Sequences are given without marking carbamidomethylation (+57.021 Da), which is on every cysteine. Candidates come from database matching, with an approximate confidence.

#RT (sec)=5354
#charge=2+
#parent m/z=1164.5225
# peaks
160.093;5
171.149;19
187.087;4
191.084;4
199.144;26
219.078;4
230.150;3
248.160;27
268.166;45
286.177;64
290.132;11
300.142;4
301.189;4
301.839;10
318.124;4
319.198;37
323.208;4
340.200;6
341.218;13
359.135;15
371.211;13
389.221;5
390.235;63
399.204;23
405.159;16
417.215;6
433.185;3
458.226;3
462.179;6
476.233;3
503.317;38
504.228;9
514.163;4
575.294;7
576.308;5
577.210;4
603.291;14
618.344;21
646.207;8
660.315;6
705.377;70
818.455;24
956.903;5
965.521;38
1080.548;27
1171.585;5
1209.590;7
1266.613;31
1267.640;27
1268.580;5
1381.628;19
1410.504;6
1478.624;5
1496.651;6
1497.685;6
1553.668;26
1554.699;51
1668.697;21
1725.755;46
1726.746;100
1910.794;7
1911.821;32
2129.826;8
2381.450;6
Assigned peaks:
171.149 → a2
191.084 → internal-SM-CO
199.144 → b2
219.078 → internal-SM
230.150 → y2-H2O
248.160 → y2
268.166 → b3-H2O
286.177 → b3
290.132 → internal-MW-CO
301.189 → y3-H2O
318.124 → internal-MW
319.198 → y3
359.135 → internal-WGD
389.221 → a4
390.235 → y4
399.204 → b4-H2O
405.159 → internal-SMW
417.215 → b4
462.179 → internal-SMWG
503.317 → y5
504.228 → internal-VSMW
575.294 → a5
603.291 → b5
618.344 → y6
660.315 → b6
705.377 → y7
818.455 → y8
965.521 → y9
1080.548 → y10
1209.590 → y11
1266.613 → y12
1381.628 → y13
1496.651 → y14
1553.668 → y15
1668.697 → y16
1725.755 → y17
1911.821 → y18
Likeliest peptide: VVSMWGDGDDGEDFLSDIAATK (firm)
Chemical formula: C100H150N24O38S; Precursor mass error: +1.8 ppm; Matched intensity: 72%; Cleavages seen: 19 of 21; Protein: Protein transport protein SEC31 (SMACR_06728, A0A8S8ZL78); Neutral mass: 2327.030 Da; Order not shown by the fragments: T21-K22

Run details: organism=Sordaria macrospora. Conditions of this sample: strain: R19027 (wild type); genotype: wild type; genome: PRJNA391581; material: mycelium; time: 7 days; medium: BMM liquid medium; method: trypsin digestion, pH 8. The enzyme used for digestion was trypsin.